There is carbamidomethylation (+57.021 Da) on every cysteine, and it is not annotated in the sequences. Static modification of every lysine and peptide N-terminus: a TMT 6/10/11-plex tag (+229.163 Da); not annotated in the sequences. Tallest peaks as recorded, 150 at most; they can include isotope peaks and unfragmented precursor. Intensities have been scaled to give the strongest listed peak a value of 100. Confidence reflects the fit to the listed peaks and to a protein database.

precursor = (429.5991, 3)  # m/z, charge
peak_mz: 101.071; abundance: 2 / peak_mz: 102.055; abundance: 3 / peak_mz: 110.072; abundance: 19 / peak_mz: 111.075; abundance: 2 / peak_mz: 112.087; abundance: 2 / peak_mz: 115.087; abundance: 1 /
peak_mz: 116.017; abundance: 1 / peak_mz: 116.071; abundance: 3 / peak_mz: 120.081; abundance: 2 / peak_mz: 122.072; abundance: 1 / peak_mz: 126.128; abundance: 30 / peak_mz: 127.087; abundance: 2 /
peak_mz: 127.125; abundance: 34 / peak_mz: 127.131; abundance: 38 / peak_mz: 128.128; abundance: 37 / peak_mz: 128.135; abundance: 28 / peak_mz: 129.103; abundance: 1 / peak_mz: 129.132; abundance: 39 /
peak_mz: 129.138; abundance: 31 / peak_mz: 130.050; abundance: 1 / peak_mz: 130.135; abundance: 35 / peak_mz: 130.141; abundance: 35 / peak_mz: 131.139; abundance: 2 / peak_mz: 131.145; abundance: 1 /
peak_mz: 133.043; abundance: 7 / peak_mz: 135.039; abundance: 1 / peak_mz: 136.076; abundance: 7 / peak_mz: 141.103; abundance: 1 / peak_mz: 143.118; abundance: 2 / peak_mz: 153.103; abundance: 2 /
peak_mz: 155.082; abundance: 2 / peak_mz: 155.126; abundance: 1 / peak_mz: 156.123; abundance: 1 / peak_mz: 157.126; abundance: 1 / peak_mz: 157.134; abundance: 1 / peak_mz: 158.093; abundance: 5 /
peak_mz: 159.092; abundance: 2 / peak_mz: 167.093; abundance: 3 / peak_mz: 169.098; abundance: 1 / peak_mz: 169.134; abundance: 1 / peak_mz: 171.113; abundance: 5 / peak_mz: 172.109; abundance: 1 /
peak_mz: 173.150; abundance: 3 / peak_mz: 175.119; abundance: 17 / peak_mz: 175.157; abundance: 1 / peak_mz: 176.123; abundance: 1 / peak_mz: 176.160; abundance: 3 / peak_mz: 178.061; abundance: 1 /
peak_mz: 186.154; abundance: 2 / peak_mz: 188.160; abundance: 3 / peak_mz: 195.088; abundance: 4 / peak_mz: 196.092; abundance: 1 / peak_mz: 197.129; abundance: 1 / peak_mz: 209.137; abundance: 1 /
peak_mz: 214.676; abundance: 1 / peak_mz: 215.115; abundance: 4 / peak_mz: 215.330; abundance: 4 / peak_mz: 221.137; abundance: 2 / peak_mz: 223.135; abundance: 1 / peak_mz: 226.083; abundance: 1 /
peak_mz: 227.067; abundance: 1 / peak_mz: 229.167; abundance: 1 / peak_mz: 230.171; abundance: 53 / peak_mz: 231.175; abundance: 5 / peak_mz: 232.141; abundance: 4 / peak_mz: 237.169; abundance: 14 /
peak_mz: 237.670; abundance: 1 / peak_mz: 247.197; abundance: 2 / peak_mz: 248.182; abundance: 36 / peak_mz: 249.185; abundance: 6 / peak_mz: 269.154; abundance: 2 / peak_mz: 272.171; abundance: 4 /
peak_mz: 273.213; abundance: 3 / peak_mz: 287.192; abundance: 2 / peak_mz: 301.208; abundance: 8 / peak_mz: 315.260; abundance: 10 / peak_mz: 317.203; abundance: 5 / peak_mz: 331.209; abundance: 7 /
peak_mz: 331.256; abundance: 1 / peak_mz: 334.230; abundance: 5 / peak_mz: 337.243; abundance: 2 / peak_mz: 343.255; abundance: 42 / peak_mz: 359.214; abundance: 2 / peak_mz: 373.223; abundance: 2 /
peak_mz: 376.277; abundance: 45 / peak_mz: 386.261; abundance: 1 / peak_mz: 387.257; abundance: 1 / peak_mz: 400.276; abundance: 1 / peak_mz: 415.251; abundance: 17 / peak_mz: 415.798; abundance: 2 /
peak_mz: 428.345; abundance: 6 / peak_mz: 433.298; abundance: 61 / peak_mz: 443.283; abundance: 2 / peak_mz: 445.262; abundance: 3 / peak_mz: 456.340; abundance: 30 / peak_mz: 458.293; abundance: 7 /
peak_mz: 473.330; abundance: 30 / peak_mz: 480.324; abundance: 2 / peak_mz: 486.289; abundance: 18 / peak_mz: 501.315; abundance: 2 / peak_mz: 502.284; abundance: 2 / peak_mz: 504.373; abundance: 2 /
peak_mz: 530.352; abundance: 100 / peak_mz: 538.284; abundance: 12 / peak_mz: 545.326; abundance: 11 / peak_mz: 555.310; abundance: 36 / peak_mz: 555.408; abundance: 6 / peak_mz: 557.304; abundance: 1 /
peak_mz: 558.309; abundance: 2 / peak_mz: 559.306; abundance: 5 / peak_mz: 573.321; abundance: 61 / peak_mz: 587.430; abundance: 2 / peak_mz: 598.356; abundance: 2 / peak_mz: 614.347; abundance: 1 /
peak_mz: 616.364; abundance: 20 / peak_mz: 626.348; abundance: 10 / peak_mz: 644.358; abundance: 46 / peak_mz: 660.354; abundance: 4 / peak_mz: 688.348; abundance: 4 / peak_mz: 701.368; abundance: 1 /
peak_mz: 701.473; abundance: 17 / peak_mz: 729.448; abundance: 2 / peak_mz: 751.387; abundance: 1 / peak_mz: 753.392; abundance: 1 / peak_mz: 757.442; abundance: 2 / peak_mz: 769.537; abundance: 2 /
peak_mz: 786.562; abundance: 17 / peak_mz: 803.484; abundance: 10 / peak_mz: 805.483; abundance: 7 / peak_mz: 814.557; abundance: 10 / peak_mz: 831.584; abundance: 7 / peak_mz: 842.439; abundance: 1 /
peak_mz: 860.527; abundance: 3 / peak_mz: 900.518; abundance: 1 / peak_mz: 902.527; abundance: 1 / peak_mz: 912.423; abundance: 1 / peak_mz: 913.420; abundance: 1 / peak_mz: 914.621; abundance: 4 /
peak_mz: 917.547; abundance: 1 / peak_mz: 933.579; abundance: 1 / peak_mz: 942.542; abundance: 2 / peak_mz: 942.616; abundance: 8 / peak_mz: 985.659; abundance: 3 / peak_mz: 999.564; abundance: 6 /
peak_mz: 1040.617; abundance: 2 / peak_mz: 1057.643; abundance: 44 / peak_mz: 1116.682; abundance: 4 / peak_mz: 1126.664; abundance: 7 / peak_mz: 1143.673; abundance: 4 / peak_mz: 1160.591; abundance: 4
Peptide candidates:
#1 ANASAIPGK (high)
Formula: C51[13C]8H101N13[15N]2O16
Monoisotopic mass: 1285.7760 Da
Precursor mass error: -0.4 ppm
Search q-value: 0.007
Protein: PH-interacting protein (PHIP, Q8WWQ0)
Protein positions: 1534-1542
Protein's organism: Homo sapiens
Neutral mass: 1285.775 Da
Stretches of unproven order: none
Assignments:
  126.13 reporter
  127.09 internal PG-CO
  127.13 reporter
  127.13 reporter
  128.13 reporter
  128.14 reporter
  129.13 reporter
  129.14 reporter
  130.14 reporter
  130.14 reporter
  131.14 reporter
  131.15 reporter
  155.08 internal PG
  230.17 cleaved tag
  231.18 cleaved tag M+1
  273.21 a1
  301.21 b1
  376.28 y1
  387.26 a2
  415.25 b2
  433.30 y2
  458.29 a3
  486.29 b3
  530.35 y3
  545.33 a4
  555.31 b4-H2O
  573.32 b4
  616.36 a5
  626.35 b5-H2O
  644.36 b5
  729.45 a6
  757.44 b6

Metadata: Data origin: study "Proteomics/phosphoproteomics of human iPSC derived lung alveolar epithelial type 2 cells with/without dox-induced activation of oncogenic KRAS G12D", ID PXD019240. organism=Homo sapiens. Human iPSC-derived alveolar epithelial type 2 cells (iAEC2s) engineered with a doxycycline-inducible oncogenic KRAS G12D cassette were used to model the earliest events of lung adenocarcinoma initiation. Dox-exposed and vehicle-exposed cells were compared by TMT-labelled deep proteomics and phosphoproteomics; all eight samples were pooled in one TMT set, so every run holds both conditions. Sample details: strain: iPSC line with NKX2-1 GFP and SFTPC tdTomato reporters; material: iPSC-derived alveolar epithelial type 2 cells; genotype: doxycycline-inducible KRAS G12D in AAVS1; extract: whole proteome; tmt mix: doxycycline vs vehicle. Proteins were digested with trypsin. Tandem mass spectra were obtained on Q Exactive HF-X. Peaks come from MaxQuant's processed lists, in which most multiply charged fragments are given as 1+.